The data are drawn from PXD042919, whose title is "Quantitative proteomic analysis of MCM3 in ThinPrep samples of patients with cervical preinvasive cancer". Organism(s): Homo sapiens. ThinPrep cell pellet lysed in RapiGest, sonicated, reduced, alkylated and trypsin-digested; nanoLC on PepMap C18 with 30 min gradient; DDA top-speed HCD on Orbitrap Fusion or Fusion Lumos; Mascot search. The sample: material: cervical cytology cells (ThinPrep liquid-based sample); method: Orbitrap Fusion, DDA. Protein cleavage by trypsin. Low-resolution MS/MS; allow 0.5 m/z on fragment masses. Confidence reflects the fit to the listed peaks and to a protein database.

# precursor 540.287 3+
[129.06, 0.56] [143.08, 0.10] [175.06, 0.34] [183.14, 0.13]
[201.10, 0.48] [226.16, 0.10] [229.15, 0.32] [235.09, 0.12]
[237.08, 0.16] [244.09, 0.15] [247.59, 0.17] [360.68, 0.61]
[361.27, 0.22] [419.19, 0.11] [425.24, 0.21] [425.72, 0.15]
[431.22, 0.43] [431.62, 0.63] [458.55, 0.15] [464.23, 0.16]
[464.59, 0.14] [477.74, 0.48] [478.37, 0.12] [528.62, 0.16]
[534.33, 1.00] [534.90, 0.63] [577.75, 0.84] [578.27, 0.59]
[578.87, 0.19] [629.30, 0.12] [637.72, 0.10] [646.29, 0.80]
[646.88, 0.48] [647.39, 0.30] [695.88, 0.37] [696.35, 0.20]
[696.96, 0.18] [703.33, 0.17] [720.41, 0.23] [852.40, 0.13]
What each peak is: {"y1": 175.06, "y3^2": 247.59, "y5": 720.41, "y5^2": 360.68, "y7^2": 477.74, "y9^2": 577.75, "y10^2": 646.29, "y10^3": 431.62, "y11^2": 695.88, "y11^3": 464.59, "b2": 229.15, "y5-17": 703.33, "a2": 201.10}
Best match: EVVHSIPHPEYRR
Certainty: confident, 99%
Molecular formula: C72H111N23O20; Share of listed intensity explained: 45%; Cleavages seen: 7 of 12; From protein: Kallikrein-13 (KLK13, Q9UKR3); Residues: 102-114; Organism: Homo sapiens; Neutral mass: 1617.839 Da; Order taken from the database: E1-V2, S5-I6, P7-H8, P9-E10, Y11-R12